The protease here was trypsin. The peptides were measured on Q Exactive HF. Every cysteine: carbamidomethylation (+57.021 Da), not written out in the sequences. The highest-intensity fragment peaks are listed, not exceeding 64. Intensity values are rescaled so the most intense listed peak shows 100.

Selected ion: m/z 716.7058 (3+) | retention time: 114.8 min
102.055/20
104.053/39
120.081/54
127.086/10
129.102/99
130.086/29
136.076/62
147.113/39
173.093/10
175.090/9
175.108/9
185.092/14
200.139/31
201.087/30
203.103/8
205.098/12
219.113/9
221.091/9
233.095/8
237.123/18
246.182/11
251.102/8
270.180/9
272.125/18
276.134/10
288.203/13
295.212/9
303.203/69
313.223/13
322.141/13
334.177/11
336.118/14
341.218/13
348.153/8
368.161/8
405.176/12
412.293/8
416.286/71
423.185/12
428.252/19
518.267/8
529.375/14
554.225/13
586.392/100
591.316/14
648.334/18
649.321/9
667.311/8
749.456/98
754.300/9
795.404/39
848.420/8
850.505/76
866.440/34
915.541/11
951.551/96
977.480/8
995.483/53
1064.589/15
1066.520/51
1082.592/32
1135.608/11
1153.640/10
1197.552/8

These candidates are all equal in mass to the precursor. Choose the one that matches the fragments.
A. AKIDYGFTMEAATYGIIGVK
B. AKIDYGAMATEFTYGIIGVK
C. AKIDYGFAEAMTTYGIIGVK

AKIDYGFAEAMTTYGIIGVK, listed as C. b and y ion matches: 14 for A, 13 for B and 20 for C.

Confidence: very strong
Annotated peaks:
| m/z | ion |
|---|---|
| 102.055 | imm. E |
| 104.053 | imm. M |
| 120.081 | imm. F |
| 129.102 | y1-18 |
| 130.086 | y1-17 |
| 136.076 | imm. Y |
| 147.113 | y1 |
| 173.093 | AE-28 internal |
| 175.108 | TT-28 internal |
| 185.092 | TT-18 internal |
| 200.139 | b2 |
| 201.087 | AE internal |
| 203.103 | TT internal |
| 205.098 | GF internal |
| 219.113 | FA internal |
| 221.091 | YG internal |
| 233.095 | MT internal |
| 246.182 | y2 |
| 270.180 | IGV internal |
| 272.125 | AEA internal |
| 276.134 | GFA internal |
| 295.212 | b3-18 |
| 303.203 | y3 |
| 313.223 | b3 |
| 322.141 | TYG internal |
| 334.177 | YGI internal |
| 336.118 | DYG internal |
| 341.218 | GIIG internal |
| 348.153 | FAE internal |
| 368.161 | YGF internal |
| 405.176 | GFAE internal |
| 416.286 | y4 |
| 423.185 | TTYG internal |
| 428.252 | b4 |
| 529.375 | y5 |
| 586.392 | y6 |
| 591.316 | b5 |
| 648.334 | b6 |
| 749.456 | y7 |
| 795.404 | b7 |
| 850.505 | y8 |
| 866.440 | b8 |
| 951.551 | y9 |
| 977.480 | b9-18 |
| 995.483 | b9 |
| 1064.589 | y10-18 |
| 1066.520 | b10 |
| 1082.592 | y10 |
| 1135.608 | y11-18 |
| 1197.552 | b11 |